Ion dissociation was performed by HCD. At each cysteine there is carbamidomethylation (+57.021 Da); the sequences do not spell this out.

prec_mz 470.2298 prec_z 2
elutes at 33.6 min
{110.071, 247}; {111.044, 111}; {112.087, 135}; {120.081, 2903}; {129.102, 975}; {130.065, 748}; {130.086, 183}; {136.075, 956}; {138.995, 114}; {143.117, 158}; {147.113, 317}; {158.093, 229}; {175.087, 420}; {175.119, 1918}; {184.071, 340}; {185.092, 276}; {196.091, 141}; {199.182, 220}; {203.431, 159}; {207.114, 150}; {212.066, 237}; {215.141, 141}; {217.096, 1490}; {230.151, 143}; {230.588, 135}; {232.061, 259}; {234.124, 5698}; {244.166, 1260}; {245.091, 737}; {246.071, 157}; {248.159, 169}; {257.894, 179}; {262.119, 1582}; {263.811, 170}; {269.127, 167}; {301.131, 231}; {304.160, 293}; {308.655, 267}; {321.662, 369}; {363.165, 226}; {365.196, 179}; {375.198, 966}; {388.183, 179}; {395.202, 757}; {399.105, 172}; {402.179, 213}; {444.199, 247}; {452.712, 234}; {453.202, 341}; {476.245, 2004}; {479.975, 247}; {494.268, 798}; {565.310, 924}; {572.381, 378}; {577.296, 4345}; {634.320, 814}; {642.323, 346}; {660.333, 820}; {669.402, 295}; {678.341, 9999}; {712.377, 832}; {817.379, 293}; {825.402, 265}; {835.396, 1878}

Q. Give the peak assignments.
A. y1 (175.12), y2 (304.16), y3 (375.20), y4 (476.25), y5 (577.30), y6 (678.34), y7 (825.40), b2 (262.12), b3 (363.17), y1-NH3 (158.09), y6-H2O (660.33), b2-NH3 (245.09), a2 (234.12), R-NH3 immonium (112.09), F immonium (120.08)

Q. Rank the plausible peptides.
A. NFTTTAER (very high, 99%)